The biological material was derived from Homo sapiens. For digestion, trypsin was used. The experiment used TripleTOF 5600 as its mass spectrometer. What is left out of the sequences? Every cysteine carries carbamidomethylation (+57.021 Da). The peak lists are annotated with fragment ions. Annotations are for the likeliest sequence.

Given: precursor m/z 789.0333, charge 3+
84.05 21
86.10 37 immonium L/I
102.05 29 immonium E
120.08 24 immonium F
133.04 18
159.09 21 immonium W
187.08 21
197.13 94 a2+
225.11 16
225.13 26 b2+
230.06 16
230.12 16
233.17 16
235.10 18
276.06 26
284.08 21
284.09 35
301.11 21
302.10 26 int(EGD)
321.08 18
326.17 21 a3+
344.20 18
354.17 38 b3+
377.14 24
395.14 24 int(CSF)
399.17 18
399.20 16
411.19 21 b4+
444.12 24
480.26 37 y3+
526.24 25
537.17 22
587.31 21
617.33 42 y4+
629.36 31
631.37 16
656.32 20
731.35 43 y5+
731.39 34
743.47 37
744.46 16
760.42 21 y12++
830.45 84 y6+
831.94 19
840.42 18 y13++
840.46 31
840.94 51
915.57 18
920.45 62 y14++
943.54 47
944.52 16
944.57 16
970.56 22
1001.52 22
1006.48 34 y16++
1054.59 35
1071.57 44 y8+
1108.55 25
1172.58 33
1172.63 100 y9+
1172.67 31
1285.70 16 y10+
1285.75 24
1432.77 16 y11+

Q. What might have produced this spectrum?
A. (pyro)-QLEGDCCSFITQLVNHFWK (prob. 0.99)